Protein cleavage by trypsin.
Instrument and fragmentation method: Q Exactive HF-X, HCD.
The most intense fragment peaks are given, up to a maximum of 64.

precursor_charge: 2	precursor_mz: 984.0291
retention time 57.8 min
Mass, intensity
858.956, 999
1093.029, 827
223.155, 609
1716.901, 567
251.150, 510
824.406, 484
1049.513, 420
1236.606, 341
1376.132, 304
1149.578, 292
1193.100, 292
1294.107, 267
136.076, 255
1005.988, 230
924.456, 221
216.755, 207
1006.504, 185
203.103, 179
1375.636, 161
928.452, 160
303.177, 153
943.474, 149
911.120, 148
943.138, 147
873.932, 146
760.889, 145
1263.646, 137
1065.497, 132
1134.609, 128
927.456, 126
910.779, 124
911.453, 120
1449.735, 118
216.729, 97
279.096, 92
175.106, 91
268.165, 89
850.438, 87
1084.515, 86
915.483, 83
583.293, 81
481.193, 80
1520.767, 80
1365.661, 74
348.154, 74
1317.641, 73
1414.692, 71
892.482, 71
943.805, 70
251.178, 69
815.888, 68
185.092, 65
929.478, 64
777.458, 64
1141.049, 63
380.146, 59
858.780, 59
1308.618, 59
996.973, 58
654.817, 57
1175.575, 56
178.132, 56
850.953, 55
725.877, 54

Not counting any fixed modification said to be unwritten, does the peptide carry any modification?
None to report.

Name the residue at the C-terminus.
Arginine, R.

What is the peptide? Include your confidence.
HIPVAWENKDIYAAAIR [0.99]

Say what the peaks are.
immonium Y 136.076 | a2 223.155 | b2 251.150 | int PVA 268.165 | y13^2+ 760.889 | y7 777.458 | y15-NH3^2+ 850.438 | y15^2+ 858.956 | y8 892.482 | y16^2+ 915.483 | b8-H2O 929.478 | y10 1134.609 | y11 1263.646 | y12 1449.735 | y13 1520.767 | y15 1716.901